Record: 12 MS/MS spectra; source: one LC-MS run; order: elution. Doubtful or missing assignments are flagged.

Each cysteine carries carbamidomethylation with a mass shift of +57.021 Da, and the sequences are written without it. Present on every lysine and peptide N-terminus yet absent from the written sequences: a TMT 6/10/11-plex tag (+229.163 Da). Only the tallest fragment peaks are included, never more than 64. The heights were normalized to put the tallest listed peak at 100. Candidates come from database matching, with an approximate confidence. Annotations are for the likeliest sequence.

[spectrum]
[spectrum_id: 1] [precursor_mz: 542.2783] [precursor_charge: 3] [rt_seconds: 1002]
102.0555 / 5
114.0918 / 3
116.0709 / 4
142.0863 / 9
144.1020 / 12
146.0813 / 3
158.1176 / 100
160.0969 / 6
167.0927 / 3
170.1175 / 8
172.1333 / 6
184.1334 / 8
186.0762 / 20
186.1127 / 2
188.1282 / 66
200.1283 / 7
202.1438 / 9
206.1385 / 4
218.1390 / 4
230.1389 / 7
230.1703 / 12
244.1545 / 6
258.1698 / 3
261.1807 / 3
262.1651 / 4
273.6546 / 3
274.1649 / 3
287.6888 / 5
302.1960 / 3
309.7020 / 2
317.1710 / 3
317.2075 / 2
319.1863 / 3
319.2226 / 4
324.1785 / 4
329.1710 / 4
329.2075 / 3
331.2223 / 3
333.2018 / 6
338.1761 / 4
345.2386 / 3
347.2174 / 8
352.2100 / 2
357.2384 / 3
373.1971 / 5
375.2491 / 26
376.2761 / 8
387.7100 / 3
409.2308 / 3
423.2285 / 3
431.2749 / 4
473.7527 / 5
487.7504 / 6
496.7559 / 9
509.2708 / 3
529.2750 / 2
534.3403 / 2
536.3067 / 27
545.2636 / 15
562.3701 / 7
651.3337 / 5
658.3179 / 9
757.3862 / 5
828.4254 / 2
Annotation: 376.2761 is y1 | 536.3067 is y2 | 651.3337 is y3 | 273.6546 is b2^2+ | 338.1761 is b3^2+ | 387.7100 is b4^2+ | 423.2285 is b5^2+ | 487.7504 is b6^2+ | 545.2636 is b7^2+ | 529.2750 is b2-NH3 | 658.3179 is b3-NH3 | 329.1710 is b3-H2O^2+ | 757.3862 is b4-NH3 | 828.4254 is b5-NH3 | 102.0555 is imm. E | 230.1703 is whole tag
Peptide call: CREVAEN[Deamidated]CK (99%)
Mods: deamidation on N7
Monoisotopic mass: 1623.8115 Da
Mass error: +1.0 ppm
Protein: Isocitrate dehydrogenase [NAD] subunit alpha, mitochondrial (Idh3a, Q9D6R2)
Neutral mass: 1623.813 Da

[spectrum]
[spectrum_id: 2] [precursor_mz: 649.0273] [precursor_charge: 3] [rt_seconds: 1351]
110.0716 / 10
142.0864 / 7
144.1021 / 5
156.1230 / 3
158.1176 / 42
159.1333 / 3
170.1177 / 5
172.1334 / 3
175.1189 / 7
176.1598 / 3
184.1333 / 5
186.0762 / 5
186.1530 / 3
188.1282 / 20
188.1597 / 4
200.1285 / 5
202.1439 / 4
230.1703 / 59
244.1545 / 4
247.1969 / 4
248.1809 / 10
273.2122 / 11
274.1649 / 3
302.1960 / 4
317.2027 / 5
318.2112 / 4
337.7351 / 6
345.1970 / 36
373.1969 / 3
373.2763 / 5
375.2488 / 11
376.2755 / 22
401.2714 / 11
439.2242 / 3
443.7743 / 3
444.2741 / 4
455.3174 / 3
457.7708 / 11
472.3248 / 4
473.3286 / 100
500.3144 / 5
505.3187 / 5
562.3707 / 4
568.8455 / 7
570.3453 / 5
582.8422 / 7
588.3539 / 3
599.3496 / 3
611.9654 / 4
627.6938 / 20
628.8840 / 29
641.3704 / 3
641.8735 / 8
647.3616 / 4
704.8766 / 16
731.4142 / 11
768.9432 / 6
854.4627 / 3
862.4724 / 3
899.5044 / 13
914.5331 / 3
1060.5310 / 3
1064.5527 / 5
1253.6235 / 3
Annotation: 376.2755 is y1 | 473.3286 is y2 | 588.3539 is y3 | 854.4627 is y5 | 345.1970 is b1 | 455.3174 is y2-H2O | 570.3453 is y3-H2O | 914.5331 is b4-CH4SO | 317.2027 is a1 | 627.6938 is precursor-CH4SO^3+ | 110.0716 is imm. H | 230.1703 is whole tag
Peptide call: N[Deamidated]KM[Oxidation]EIHEDPK (98%)
Mods: deamidation on N1 and oxidation on M3
Monoisotopic mass: 1944.0595 Da
Mass error: +0.3 ppm
Protein: Myosin-binding protein C, fast-type (Mybpc2, Q5XKE0)
Neutral mass: 1944.060 Da

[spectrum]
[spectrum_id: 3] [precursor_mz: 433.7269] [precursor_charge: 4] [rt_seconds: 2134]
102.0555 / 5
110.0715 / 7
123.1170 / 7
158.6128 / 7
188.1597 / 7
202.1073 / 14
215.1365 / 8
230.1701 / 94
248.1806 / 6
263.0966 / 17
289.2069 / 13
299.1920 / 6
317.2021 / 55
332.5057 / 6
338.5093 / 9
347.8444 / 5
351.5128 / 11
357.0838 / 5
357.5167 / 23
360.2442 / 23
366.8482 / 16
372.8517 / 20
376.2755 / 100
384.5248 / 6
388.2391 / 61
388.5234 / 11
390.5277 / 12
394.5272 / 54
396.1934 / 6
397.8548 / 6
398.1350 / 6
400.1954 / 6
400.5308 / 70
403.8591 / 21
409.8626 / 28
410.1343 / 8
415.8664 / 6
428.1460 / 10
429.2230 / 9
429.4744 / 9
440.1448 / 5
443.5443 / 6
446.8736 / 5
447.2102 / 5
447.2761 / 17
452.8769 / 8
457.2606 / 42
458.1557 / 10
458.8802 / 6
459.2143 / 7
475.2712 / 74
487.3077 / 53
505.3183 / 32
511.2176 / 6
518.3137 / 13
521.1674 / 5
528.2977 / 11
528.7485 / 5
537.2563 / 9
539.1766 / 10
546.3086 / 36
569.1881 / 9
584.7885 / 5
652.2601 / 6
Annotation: 376.2755 is y1 | 505.3183 is y2 | 537.2563 is y8^2+ | 317.2021 is b1 | 388.2391 is b2 | 475.2712 is b3 | 546.3086 is b4 | 487.3077 is y2-H2O | 584.7885 is y9-H2O^2+ | 457.2606 is b3-H2O | 528.2977 is b4-H2O | 289.2069 is a1 | 360.2442 is a2 | 447.2761 is a3 | 518.3137 is a4 | 429.2230 is precursor-H2O^4+ | 429.4744 is precursor-NH3^4+ | 102.0555 is imm. E | 230.1701 is whole tag
Peptide call: SASALSISGGEEK, carrying a calcium ion in place of two protons (+37.947 Da) at an undetermined site (90%)
Neutral mass: 1730.878 Da

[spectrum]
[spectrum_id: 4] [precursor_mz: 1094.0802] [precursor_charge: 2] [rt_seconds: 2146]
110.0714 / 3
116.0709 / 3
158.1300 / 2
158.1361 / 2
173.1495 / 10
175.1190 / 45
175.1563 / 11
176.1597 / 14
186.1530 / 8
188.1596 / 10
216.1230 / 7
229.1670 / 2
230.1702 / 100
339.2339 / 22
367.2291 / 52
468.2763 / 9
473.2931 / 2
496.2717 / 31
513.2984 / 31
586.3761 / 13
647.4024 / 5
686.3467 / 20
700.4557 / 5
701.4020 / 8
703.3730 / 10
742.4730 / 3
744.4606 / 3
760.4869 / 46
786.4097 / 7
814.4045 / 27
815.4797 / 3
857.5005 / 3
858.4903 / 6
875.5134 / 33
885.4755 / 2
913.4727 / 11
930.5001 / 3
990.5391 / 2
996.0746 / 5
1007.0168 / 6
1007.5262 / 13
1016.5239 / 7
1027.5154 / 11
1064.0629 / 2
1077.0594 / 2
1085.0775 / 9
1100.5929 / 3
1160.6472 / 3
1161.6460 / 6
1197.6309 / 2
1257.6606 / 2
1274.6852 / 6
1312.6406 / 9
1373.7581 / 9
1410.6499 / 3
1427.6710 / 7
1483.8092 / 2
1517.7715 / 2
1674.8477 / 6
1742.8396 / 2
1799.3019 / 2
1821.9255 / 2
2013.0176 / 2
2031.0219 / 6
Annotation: 175.1190 is y1 | 647.4024 is y3 | 760.4869 is y4 | 875.5134 is y5 | 990.5391 is y6 | 1160.6472 is y8 | 1274.6852 is y9 | 1373.7581 is y10 | 367.2291 is b1 | 496.2717 is b2 | 686.3467 is b3 | 814.4045 is b4 | 913.4727 is b5 | 1027.5154 is b6 | 1197.6309 is b8 | 1312.6406 is b9 | 1427.6710 is b10 | 1007.0168 is b13^2+ | 742.4730 is y4-H2O | 857.5005 is y5-H2O | 858.4903 is y5-NH3 | 1257.6606 is y9-NH3 | 1483.8092 is y11-H2O | 1410.6499 is b10-NH3 | 339.2339 is a1 | 468.2763 is a2 | 786.4097 is a4 | 885.4755 is a5 | 1085.0775 is precursor-H2O^2+ | 473.2931 is int. KD | 586.3761 is int. DIK | 701.4020 is int. DDIK | 110.0714 is imm. H | 230.1702 is whole tag | 1007.5262 is b13^2+ isotope
Peptide call: HEW[Trp->Kynurenin]QVNGLDDIKDR (90%)
Mods: oxidation to kynurenine on W3
Monoisotopic mass: 2186.1486 Da
Mass error: -1.2 ppm
Protein: Cofilin-2 (Cfl2, P45591)
Neutral mass: 2186.146 Da

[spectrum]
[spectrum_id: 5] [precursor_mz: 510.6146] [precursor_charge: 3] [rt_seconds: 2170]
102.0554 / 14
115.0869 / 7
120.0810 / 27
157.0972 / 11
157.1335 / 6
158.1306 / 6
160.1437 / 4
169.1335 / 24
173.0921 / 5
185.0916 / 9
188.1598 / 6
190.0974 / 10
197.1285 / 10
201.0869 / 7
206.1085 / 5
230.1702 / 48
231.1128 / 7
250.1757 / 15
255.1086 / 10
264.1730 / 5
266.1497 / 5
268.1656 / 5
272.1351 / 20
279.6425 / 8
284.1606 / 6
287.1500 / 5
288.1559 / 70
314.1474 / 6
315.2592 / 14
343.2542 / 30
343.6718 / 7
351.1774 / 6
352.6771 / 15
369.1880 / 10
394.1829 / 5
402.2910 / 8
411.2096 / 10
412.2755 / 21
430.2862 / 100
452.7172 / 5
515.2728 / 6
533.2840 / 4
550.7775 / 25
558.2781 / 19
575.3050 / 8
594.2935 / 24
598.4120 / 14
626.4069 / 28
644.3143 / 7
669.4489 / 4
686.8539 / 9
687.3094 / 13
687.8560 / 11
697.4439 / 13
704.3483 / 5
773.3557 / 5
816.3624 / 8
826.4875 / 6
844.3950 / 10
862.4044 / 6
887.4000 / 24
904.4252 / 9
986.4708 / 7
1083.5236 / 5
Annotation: 272.1351 is y2 | 575.3050 is y4 | 288.1559 is y4^2+ | 704.3483 is y5 | 352.6771 is y5^2+ | 904.4252 is y7 | 452.7172 is y7^2+ | 550.7775 is y9^2+ | 594.2935 is y10^2+ | 343.2542 is b1 | 430.2862 is b2 | 626.4069 is b4 | 697.4439 is b5 | 826.4875 is b6 | 255.1086 is y2-NH3 | 411.2096 is y3-NH3 | 206.1085 is y3-NH3^2+ | 558.2781 is y4-NH3 | 279.6425 is y4-NH3^2+ | 343.6718 is y5-H2O^2+ | 816.3624 is y6-NH3 | 887.4000 is y7-NH3 | 986.4708 is y8-NH3 | 1083.5236 is y9-NH3 | 412.2755 is b2-H2O | 315.2592 is a1 | 402.2910 is a2 | 598.4120 is a4 | 669.4489 is a5 | 157.0972 is int. SP-CO | 169.1335 is int. PV-CO | 173.0921 is int. AE-CO | 185.0916 is int. SP | 197.1285 is int. PV | 201.0869 is int. AE | 266.1497 is int. SPV-H2O | 268.1656 is int. PVA | 284.1606 is int. SPV | 102.0554 is imm. E | 120.0810 is imm. F | 230.1702 is whole tag
Peptide call: LSPVAEEFRD[Dehydrated]R (85%) / another sequence or form (15%)
Mods: dehydration on D10
Monoisotopic mass: 1528.8201 Da
Mass error: +1.2 ppm
Protein: Apolipoprotein A-I (Apoa1, Q00623)
Neutral mass: 1528.822 Da

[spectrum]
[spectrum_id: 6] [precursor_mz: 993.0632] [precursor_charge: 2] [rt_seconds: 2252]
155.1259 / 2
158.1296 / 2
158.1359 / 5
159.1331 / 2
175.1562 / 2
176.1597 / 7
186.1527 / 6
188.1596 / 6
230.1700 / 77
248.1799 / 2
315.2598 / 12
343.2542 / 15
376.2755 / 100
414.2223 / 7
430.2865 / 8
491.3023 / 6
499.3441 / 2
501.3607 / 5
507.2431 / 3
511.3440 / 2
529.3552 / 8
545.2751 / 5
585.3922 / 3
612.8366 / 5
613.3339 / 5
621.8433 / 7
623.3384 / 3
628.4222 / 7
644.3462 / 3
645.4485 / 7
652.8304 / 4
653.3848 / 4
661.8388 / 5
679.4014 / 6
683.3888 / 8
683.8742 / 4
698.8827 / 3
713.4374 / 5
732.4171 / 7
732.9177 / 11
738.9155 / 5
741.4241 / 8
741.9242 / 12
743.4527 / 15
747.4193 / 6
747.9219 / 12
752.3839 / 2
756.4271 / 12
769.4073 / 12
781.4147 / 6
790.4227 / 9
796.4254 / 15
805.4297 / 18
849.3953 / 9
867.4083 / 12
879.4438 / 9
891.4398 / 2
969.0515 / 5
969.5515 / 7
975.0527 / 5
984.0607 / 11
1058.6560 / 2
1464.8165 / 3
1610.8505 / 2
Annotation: 376.2755 is y1 | 491.3023 is y2 | 621.8433 is y6^2+ | 343.2542 is b1 | 430.2865 is b2 | 529.3552 is b3 | 628.4222 is b4 | 743.4527 is b5 | 747.9219 is b9^2+ | 805.4297 is b10^2+ | 612.8366 is y6-H2O^2+ | 613.3339 is y6-NH3^2+ | 511.3440 is b3-H2O | 738.9155 is b9-H2O^2+ | 796.4254 is b10-H2O^2+ | 315.2598 is a1 | 501.3607 is a3 | 984.0607 is precursor-H2O^2+ | 752.3839 is int. QE[Cation:Ca]KV | 230.1700 is whole tag
Peptide call: LSVVDQEKVDK with a calcium ion in place of two protons (+37.947 Da); the site is not settled (90%)
Protein: Beta-enolase (Eno3, P21550)
Neutral mass: 1984.112 Da

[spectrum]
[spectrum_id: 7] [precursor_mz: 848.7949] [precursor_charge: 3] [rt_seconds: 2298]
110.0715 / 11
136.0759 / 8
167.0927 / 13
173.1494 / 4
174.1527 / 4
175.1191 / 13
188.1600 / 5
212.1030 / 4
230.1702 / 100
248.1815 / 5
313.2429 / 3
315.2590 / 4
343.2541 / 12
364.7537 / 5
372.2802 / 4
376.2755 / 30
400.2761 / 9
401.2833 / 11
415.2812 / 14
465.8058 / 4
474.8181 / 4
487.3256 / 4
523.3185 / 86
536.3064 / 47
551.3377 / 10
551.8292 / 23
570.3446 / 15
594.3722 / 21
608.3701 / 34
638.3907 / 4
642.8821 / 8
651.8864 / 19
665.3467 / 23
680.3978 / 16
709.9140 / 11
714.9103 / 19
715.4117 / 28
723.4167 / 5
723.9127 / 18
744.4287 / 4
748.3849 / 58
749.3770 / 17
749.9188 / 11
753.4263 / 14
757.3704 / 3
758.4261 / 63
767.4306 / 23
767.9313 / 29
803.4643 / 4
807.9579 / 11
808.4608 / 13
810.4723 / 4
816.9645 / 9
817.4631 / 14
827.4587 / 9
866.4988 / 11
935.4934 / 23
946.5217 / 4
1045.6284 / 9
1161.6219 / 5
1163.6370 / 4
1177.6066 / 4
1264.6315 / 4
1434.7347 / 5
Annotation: 376.2755 is y1 | 536.3064 is y2 | 665.3467 is y3 | 343.2541 is b1 | 415.2812 is b3^2+ | 465.8058 is b4^2+ | 1045.6284 is b5 | 523.3185 is b5^2+ | 551.8292 is b6^2+ | 608.3701 is b7^2+ | 651.8864 is b8^2+ | 680.3978 is b9^2+ | 723.9127 is b10^2+ | 767.4306 is b11^2+ | 816.9645 is b12^2+ | 866.4988 is b13^2+ | 748.3849 is y4-CH4SO | 946.5217 is y6-CH4SO | 1177.6066 is y9-CH4SO | 642.8821 is b8-H2O^2+ | 714.9103 is b10-H2O^2+ | 758.4261 is b11-H2O^2+ | 807.9579 is b12-H2O^2+ | 315.2590 is a1 | 230.1702 is whole tag | 715.4117 is b10-H2O^2+ isotope | 767.9313 is b11^2+ isotope | 808.4608 is b12-H2O^2+ isotope | 817.4631 is b12^2+ isotope
Peptide call: LKETN[Deamidated]GLSGSSVVM[Oxidation]ECK selected as M+1 (90%)
Mods: deamidation on N5 and oxidation on M14
Monoisotopic mass: 2542.3591 Da
Protein: Titin (Ttn, A2ASS6)
Neutral mass: 2543.363 Da (M+1 peak)

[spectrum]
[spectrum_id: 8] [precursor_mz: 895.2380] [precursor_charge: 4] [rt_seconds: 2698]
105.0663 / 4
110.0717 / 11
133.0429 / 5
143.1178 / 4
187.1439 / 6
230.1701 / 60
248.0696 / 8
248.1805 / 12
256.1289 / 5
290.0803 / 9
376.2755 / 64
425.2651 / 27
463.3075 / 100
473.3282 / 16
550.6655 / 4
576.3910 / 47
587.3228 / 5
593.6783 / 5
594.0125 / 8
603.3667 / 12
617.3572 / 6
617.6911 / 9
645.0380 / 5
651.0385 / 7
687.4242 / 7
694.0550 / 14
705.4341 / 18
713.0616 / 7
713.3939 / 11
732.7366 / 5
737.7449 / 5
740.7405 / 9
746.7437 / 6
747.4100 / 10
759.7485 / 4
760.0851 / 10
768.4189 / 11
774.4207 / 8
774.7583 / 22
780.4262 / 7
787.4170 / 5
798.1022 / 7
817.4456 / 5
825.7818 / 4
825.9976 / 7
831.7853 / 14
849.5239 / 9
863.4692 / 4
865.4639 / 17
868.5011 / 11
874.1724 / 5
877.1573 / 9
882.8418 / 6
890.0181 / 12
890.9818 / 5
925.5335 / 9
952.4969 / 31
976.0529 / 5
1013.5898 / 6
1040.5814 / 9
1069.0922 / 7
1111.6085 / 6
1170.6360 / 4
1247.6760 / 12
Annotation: 376.2755 is y1 | 463.3075 is y2 | 576.3910 is y3 | 705.4341 is y4 | 865.4639 is y5 | 952.4969 is y6 | 849.5239 is b3 | 425.2651 is b3^2+ | 550.6655 is b8^3+ | 890.0181 is b9^2+ | 593.6783 is b9^3+ | 925.5335 is b10^2+ | 617.3572 is b10^3+ | 976.0529 is b11^2+ | 651.0385 is b11^3+ | 1040.5814 is b12^2+ | 694.0550 is b12^3+ | 1069.0922 is b13^2+ | 713.0616 is b13^3+ | 746.7437 is b14^3+ | 780.4262 is b15^3+ | 687.4242 is y4-H2O | 1247.6760 is b17-NH3^2+ | 248.0696 is int. SC | 290.0803 is int. CE | 133.0429 is imm. C(cam) | 230.1701 is whole tag | 594.0125 is b9^3+ isotope | 617.6911 is b10^3+ isotope | 713.3939 is b13^3+ isotope
Peptide call: FKDSLKNEEATEGTTATLSCELSK selected as M+2 (99%)
Mods: only the fixed ones
Monoisotopic mass: 3574.9212 Da
Protein: Obscurin (Obscn, A2AAJ9)
Neutral mass: 3576.923 Da (M+2 peak)

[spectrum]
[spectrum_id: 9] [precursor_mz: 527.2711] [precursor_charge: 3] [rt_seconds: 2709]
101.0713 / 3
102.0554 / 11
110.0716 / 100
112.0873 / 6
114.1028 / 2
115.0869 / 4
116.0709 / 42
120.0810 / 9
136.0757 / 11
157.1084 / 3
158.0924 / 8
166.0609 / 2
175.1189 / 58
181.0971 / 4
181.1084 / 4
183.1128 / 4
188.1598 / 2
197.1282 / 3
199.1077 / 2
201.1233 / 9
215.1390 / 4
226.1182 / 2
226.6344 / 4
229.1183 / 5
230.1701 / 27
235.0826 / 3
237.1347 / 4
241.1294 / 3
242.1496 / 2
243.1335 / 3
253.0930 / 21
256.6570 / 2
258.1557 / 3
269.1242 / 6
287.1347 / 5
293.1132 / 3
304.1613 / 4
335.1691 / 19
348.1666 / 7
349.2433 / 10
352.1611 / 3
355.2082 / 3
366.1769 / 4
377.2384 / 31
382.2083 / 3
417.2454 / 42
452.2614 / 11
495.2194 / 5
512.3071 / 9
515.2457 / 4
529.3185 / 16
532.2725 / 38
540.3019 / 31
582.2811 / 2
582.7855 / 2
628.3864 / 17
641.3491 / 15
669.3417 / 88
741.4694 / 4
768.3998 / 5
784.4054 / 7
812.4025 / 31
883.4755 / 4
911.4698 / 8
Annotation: 175.1189 is y1 | 304.1613 is y2 | 417.2454 is y3 | 532.2725 is y4 | 335.1691 is y5^2+ | 768.3998 is y6 | 377.2384 is b1 | 540.3019 is b2 | 812.4025 is b4 | 911.4698 is b5 | 582.2811 is b7^2+ | 157.1084 is y1-H2O | 158.0924 is y1-NH3 | 287.1347 is y2-NH3 | 515.2457 is y4-NH3 | 349.2433 is a1 | 512.3071 is a2 | 784.4054 is a4 | 883.4755 is a5 | 201.1233 is int. EV-CO | 215.1390 is int. LE-CO | 229.1183 is int. EV | 237.1347 is int. VH | 243.1335 is int. LE | 253.0930 is int. HD | 348.1666 is int. EVH-H2O | 352.1611 is int. VHD | 366.1769 is int. EVH | 495.2194 is int. HDLE | 102.0554 is imm. E | 110.0716 is imm. H | 112.0873 is imm. R-NH3 | 120.0810 is imm. F | 136.0757 is imm. Y | 230.1701 is whole tag | 582.7855 is b7^2+ isotope
Peptide call: FYE[Methyl]EVHDLER (65%) / FYEE[Methyl]VHDLER (25%)
Neutral mass: 1578.791 Da

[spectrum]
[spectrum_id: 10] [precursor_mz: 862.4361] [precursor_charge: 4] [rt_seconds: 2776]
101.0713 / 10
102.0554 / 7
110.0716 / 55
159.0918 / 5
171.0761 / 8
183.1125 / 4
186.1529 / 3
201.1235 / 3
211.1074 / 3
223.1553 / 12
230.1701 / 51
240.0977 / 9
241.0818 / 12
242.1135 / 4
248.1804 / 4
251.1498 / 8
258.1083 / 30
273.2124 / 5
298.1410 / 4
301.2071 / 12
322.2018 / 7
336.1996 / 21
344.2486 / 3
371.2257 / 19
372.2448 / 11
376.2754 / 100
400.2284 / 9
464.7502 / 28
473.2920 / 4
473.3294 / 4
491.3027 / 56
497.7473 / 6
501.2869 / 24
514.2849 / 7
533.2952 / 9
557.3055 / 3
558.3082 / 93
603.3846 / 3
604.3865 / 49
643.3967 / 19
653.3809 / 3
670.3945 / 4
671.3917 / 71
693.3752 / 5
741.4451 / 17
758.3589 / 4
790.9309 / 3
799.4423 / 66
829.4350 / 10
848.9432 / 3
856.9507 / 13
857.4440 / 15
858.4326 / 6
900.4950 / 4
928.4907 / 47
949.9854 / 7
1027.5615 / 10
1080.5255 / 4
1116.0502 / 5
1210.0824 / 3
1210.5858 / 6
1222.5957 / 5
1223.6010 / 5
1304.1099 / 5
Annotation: 376.2754 is y1 | 491.3027 is y2 | 604.3865 is y3 | 741.4451 is y4 | 371.2257 is y4^2+ | 514.2849 is y11^3+ | 533.2952 is y12^3+ | 856.9507 is y13^2+ | 949.9854 is y14^2+ | 1080.5255 is y16^2+ | 1116.0502 is y17^2+ | 1210.0824 is y19^2+ | 301.2071 is b1 | 372.2448 is b2 | 501.2869 is b3 | 558.3082 is b4 | 671.3917 is b5 | 928.4907 is b7 | 1027.5615 is b8 | 790.9309 is y12-NH3^2+ | 653.3809 is b5-H2O | 273.2124 is a1 | 344.2486 is a2 | 473.2920 is a3 | 643.3967 is a5 | 900.4950 is a7 | 183.1125 is int. SL-H2O | 201.1235 is int. SL | 223.1553 is int. HI-CO | 240.0977 is int. QE-H2O | 251.1498 is int. HI | 258.1083 is int. QE | 101.0713 is imm. Q | 102.0554 is imm. E | 110.0716 is imm. H | 159.0918 is imm. W | 230.1701 is whole tag | 1210.5858 is y19^2+ isotope
Peptide call: AAEGIQEVSTACTWN[Deamidated]GRPCSLSVHIDK selected as M+1 (90%)
Mods: deamidation on N15
Monoisotopic mass: 3444.7172 Da
Protein: Alpha-1-syntrophin (Snta1, Q61234)
Neutral mass: 3445.715 Da (M+1 peak)

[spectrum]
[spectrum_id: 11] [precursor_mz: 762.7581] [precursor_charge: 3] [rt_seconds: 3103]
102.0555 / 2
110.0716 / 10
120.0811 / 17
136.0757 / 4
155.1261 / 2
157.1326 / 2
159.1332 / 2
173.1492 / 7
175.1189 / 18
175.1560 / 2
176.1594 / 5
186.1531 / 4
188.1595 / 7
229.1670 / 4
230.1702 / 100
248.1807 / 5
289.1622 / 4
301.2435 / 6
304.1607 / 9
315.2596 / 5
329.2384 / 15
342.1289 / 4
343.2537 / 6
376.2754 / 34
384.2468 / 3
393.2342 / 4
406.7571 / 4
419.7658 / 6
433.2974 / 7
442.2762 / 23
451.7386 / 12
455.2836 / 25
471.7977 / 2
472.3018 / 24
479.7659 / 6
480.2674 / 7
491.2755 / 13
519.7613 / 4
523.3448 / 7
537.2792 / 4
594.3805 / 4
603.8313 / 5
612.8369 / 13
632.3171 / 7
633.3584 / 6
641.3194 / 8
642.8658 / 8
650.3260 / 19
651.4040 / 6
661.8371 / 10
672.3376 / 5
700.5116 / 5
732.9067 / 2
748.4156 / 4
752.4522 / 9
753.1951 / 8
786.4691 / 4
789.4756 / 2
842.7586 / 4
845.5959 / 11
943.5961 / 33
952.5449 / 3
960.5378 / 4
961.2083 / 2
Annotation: 376.2754 is y1 | 523.3448 is y2 | 594.3805 is y3 | 651.4040 is y4 | 752.4522 is y5 | 672.3376 is y10^2+ | 343.2537 is b1 | 700.5116 is b2 | 943.5961 is b5 | 472.3018 is b5^2+ | 661.8371 is b8^2+ | 315.2596 is a1 | 120.0811 is imm. F | 230.1702 is whole tag
Peptide call: LKGADPEDVITGAFK and a calcium ion in place of two protons (+37.947 Da), position not fixed by the fragments (90%)
Neutral mass: 2285.252 Da

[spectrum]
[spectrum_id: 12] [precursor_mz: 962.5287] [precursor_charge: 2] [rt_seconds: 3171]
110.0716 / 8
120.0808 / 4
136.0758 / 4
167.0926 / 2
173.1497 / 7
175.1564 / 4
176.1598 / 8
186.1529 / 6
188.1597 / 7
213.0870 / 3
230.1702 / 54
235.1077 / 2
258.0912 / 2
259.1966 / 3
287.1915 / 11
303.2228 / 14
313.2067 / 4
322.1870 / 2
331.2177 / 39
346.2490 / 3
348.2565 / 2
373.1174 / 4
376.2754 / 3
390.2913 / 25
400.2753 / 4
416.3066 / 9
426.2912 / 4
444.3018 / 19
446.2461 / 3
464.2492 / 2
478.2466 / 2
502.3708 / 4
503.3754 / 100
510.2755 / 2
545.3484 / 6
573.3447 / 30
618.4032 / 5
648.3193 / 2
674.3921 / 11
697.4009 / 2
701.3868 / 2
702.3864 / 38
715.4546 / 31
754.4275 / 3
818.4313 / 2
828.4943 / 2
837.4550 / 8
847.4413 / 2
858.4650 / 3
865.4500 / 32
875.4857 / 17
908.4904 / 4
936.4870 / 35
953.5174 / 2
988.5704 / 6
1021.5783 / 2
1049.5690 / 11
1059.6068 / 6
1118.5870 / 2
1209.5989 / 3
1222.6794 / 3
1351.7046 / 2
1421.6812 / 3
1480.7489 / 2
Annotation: -
Peptide call: unidentified
Neutral mass: 1923.043 Da

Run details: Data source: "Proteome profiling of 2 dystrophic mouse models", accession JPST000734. Sample organism: Mus musculus. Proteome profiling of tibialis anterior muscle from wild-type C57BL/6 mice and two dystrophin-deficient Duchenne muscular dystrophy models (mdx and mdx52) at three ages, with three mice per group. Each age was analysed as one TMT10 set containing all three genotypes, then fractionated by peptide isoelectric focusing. Sample conditions: strain: C57BL/6 background; material: tibialis anterior muscle; health: mixed: healthy and Duchenne muscular dystrophy models; multiplexed genotypes: wild type, mdx, mdx52 (3 mice each); fraction: IEF fraction 59. Proteolysis was carried out with trypsin. Instrument and fragmentation method: Q Exactive, HCD.